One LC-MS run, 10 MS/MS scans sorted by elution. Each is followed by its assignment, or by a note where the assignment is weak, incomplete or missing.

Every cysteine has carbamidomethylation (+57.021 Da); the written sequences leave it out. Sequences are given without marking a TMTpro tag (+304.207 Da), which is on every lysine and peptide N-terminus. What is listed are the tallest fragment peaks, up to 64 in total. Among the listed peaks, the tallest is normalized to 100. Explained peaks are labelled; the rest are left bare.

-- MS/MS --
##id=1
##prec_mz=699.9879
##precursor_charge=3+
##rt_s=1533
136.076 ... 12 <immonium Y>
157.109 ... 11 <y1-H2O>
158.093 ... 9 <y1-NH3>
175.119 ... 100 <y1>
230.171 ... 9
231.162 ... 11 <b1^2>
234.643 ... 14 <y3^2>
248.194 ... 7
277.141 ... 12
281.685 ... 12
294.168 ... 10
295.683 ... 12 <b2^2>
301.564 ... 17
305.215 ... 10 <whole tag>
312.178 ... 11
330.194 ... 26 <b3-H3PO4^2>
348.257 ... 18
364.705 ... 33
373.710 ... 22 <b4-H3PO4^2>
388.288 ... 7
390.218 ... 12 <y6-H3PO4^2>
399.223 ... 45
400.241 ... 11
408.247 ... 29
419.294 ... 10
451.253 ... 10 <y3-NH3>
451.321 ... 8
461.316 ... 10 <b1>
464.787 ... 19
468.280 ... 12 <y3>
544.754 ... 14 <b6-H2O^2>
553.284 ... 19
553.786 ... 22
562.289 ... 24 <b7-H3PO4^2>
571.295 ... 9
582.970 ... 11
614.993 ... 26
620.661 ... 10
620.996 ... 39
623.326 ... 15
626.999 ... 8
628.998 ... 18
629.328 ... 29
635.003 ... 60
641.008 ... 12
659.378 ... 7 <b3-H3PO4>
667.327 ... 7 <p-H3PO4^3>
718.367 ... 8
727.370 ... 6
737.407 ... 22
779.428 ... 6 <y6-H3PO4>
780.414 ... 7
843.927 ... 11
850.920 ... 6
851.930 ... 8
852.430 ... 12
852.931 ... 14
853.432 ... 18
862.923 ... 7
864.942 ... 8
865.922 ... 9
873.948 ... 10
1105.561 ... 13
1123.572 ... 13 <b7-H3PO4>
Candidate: RES[Phospho]SVYDIS[Phospho]EHRR
Reliability: likely
Next best: RES[Phospho]SVY[Phospho]DISEHRR - long shot; RESS[Phospho]VYDIS[Phospho]EHRR - long shot
Same sequence; the site is what is uncertain.

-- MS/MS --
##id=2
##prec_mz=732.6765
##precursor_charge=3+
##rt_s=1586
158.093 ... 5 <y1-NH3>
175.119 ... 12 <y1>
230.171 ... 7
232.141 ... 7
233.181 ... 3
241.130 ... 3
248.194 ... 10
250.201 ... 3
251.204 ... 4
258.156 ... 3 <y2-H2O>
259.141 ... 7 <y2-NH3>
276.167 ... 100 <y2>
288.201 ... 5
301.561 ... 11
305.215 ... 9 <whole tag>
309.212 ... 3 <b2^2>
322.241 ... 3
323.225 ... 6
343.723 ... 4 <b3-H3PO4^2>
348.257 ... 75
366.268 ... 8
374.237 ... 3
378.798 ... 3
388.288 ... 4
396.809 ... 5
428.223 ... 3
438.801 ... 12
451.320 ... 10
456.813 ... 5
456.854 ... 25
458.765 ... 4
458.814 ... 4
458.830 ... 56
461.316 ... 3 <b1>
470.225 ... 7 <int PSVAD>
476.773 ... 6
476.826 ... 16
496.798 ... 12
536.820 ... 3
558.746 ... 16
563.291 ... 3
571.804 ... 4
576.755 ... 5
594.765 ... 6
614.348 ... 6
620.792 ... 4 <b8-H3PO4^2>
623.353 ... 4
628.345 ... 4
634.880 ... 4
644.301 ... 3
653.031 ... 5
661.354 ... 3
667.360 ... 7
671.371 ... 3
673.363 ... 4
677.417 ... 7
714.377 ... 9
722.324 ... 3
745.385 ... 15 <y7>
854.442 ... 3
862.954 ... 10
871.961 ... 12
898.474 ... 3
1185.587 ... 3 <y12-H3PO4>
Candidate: RRS[Phospho]ESS[Phospho]GNLPSVADTR
Reliability: toss-up
Next best: RRS[Phospho]ES[Phospho]SGNLPSVADTR - toss-up
Same sequence; the site is what is uncertain.

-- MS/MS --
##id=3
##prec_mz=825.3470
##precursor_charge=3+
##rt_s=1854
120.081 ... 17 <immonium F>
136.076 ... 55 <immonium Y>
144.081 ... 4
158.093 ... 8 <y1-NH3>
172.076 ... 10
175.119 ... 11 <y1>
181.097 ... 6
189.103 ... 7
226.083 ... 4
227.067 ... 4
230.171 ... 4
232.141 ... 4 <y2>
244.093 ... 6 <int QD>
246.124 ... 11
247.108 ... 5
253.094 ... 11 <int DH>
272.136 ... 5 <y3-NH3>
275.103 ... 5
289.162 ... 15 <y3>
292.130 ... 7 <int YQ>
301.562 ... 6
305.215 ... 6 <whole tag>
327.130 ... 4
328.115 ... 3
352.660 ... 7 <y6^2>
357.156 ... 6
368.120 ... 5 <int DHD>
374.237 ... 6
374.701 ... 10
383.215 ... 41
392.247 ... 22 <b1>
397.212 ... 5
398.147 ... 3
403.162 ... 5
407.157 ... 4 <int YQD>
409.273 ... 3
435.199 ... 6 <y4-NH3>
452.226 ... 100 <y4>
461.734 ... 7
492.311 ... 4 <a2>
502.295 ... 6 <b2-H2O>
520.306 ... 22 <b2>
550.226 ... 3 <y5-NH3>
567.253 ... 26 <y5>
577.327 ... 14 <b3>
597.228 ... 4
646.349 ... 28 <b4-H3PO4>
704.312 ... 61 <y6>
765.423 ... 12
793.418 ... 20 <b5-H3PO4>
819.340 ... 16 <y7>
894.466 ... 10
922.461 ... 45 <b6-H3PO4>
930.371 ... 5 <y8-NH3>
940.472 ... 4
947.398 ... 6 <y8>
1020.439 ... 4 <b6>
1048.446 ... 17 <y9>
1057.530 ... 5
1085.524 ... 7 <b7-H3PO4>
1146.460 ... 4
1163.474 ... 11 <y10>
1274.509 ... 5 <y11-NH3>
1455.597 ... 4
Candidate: SQGS[Phospho]FEYQDTQDHDYGGR
Reliability: near certain

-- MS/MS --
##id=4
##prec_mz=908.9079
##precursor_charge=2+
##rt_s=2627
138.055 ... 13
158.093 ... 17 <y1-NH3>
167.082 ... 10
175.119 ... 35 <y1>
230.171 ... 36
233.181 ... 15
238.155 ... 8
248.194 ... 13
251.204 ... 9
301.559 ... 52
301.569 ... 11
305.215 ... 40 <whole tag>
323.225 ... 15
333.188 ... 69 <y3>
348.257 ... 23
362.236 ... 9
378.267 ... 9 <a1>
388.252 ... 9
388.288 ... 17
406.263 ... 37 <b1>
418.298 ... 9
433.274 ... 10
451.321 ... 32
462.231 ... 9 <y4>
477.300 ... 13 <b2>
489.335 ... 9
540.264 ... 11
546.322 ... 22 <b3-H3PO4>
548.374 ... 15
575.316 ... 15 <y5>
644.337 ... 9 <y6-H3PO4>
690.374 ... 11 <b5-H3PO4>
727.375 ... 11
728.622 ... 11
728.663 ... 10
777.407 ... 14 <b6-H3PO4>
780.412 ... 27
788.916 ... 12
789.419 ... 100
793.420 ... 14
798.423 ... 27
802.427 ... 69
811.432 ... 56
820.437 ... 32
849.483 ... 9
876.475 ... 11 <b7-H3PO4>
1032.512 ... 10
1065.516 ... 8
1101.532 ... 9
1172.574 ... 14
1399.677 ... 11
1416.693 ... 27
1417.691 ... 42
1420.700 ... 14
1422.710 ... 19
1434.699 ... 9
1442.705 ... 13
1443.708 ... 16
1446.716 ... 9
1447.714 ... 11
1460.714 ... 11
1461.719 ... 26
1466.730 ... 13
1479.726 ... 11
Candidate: TAS[Phospho]GSSVTS[Phospho]LEGTR
Reliability: likely
Next best: TASGS[Phospho]SVTS[Phospho]LEGTR - long shot; TASGSS[Phospho]VTS[Phospho]LEGTR - long shot
Same sequence; the site is what is uncertain.

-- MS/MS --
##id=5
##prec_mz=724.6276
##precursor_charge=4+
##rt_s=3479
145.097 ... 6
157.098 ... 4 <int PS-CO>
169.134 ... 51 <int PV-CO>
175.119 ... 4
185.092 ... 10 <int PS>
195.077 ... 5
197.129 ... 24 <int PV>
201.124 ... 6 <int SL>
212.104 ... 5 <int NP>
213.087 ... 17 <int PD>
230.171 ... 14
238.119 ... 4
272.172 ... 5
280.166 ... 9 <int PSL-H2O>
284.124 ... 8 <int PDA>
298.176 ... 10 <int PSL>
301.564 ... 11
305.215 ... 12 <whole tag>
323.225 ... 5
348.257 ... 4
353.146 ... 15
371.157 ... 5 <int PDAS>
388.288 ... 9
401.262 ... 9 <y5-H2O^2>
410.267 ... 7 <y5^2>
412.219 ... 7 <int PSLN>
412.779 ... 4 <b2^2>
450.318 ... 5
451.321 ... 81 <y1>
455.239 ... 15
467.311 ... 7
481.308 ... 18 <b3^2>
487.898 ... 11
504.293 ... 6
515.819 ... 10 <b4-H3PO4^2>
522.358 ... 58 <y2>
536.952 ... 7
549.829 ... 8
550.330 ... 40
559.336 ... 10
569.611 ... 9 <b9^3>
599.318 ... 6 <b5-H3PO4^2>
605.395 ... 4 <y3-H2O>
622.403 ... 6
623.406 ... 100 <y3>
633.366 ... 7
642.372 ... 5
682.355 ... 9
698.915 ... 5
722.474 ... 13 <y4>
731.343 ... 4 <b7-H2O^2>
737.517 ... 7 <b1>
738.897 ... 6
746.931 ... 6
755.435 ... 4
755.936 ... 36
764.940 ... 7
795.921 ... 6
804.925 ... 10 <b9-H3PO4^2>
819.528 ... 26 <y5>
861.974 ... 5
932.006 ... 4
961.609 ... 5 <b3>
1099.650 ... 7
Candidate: KSHS[Phospho]S[Phospho]PSLNPDASPVTAK
Reliability: toss-up
Next best: KSHS[Phospho]SPS[Phospho]LNPDASPVTAK - long shot; KSHS[Phospho]SPSLNPDAS[Phospho]PVTAK - long shot; KSHSS[Phospho]PSLNPDAS[Phospho]PVTAK - long shot
Same sequence; the site is what is uncertain.

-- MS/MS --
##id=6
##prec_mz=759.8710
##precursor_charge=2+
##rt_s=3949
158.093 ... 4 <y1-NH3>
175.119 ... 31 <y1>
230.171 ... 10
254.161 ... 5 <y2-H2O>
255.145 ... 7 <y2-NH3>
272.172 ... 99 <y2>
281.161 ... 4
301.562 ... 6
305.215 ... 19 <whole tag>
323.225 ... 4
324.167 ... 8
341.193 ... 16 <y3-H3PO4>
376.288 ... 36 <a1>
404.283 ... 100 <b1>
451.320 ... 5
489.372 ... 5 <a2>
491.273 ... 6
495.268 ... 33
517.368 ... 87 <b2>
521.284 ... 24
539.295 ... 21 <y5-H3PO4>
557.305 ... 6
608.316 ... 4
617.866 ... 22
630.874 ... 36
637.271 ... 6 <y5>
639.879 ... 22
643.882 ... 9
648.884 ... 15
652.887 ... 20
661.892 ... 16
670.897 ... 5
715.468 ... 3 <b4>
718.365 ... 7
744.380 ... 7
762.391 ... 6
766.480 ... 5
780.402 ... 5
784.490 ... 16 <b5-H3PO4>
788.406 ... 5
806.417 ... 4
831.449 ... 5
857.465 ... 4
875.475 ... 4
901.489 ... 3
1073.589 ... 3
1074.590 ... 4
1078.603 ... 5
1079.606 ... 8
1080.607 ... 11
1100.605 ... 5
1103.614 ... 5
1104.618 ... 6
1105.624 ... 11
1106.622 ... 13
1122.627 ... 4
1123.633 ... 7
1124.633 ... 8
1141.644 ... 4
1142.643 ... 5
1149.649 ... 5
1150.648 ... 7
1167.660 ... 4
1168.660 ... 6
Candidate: VLPTS[Phospho]PTS[Phospho]PR
Reliability: near certain

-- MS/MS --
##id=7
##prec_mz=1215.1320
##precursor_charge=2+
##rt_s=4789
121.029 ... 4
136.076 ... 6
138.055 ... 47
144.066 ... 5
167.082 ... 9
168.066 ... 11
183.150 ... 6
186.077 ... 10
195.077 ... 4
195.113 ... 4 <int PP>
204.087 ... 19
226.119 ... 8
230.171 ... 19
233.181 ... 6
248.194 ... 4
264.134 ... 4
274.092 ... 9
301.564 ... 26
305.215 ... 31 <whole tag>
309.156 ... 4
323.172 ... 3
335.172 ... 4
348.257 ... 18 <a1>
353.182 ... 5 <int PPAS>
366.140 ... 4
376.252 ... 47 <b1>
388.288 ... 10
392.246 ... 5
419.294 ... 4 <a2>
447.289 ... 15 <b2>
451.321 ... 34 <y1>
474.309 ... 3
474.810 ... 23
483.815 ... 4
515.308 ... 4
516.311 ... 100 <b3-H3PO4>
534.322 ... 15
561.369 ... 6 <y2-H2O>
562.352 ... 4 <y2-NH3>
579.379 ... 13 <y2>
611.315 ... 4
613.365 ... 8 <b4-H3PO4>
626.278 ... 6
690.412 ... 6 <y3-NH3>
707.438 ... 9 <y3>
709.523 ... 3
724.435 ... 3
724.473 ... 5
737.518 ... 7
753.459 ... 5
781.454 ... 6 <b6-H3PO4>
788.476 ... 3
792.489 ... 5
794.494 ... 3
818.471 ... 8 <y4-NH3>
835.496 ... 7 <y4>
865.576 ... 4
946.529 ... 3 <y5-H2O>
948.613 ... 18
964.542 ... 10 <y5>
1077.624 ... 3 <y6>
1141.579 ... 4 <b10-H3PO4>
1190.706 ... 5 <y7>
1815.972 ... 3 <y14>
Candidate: AAS[Phospho]PPASASDLIEQQQK
Reliability: very likely
Next best: AASPPAS[Phospho]ASDLIEQQQK - long shot
Same sequence; the site is what is uncertain.

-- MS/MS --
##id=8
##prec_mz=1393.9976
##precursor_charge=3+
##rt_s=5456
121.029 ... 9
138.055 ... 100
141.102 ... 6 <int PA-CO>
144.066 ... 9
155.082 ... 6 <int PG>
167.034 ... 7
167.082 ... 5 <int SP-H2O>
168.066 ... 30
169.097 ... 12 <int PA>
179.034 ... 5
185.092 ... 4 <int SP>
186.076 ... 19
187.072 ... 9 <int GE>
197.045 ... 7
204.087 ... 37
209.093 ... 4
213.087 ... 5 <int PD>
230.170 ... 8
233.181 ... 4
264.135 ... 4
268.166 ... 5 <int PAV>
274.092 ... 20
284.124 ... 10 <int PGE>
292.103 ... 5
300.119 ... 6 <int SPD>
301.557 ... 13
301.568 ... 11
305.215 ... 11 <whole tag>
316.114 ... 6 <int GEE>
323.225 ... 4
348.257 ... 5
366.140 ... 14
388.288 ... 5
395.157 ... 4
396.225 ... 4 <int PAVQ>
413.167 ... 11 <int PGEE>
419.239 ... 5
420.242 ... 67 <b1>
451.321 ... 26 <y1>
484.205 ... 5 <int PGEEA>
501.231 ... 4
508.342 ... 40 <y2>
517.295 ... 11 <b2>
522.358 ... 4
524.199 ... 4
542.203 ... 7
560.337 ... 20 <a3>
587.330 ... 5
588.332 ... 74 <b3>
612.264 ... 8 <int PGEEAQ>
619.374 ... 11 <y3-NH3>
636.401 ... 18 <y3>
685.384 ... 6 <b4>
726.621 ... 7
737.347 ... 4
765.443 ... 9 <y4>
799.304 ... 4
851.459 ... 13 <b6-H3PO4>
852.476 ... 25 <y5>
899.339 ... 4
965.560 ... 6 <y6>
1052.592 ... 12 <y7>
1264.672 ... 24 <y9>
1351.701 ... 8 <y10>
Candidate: DPAPPS[Phospho]PTSTSPAVQPGEEAQGDDLSPDSLSEQGK
Reliability: toss-up
Next best: DPAPPSPTSTS[Phospho]PAVQPGEEAQGDDLSPDSLSEQGK - long shot
Same sequence; the site is what is uncertain.

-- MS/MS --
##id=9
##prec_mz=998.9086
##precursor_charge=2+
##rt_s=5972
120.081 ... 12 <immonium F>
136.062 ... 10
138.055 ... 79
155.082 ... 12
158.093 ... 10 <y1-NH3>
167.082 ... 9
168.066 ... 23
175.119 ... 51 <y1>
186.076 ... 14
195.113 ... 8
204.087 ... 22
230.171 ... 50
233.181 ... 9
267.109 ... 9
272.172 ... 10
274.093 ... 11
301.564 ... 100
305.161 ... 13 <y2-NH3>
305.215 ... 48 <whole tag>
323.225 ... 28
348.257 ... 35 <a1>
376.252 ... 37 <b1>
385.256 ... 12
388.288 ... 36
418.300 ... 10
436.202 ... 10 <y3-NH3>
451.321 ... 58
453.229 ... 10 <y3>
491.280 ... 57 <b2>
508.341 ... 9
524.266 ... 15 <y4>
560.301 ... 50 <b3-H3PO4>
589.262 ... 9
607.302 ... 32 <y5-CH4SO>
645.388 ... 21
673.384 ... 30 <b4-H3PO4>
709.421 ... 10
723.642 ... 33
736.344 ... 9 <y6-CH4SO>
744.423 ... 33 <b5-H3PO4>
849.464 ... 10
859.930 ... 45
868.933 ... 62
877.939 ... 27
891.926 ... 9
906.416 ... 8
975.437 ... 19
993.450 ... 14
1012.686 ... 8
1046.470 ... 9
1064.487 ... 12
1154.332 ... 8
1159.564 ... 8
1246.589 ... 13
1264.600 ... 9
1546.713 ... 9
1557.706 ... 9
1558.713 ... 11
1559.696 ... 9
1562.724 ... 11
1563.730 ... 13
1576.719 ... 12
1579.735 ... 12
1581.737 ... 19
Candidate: ADS[Phospho]LAS[Phospho]STEM[Oxidation]AMFR
Reliability: toss-up
Next best: ADS[Phospho]LASS[Phospho]TEM[Oxidation]AMFR - toss-up; ADS[Phospho]LASST[Phospho]EM[Oxidation]AMFR - long shot
Same sequence; the site is what is uncertain.

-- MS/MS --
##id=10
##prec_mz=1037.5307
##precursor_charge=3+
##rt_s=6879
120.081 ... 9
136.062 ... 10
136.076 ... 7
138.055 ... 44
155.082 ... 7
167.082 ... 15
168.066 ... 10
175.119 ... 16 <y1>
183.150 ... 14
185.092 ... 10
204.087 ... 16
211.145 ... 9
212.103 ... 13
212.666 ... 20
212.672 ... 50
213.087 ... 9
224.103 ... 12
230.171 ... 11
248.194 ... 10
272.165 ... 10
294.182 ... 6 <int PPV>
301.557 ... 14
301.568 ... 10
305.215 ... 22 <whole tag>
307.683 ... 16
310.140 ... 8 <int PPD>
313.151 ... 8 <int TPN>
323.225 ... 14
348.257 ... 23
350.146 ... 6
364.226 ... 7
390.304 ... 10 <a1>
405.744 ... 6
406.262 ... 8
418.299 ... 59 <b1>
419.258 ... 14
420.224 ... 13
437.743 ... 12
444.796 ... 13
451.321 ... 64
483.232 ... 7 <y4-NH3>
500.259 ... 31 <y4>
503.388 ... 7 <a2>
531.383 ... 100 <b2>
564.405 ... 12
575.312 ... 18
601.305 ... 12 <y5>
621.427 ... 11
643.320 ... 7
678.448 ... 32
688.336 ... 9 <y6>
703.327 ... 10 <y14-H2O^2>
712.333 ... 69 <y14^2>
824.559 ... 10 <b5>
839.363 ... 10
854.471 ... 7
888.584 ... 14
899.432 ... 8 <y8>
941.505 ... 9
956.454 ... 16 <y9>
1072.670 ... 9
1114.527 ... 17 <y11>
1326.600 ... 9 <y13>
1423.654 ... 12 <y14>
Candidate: LIPPVGS[Phospho]PGSSTPLPPDGTGPNSTPNNR
Reliability: likely

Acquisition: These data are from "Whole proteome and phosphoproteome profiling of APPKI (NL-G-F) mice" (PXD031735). Sample from Mus musculus. Experimental condition: material: brain. Proteolytic enzyme: trypsin. How were the spectra acquired? On Q Exactive HF, using HCD.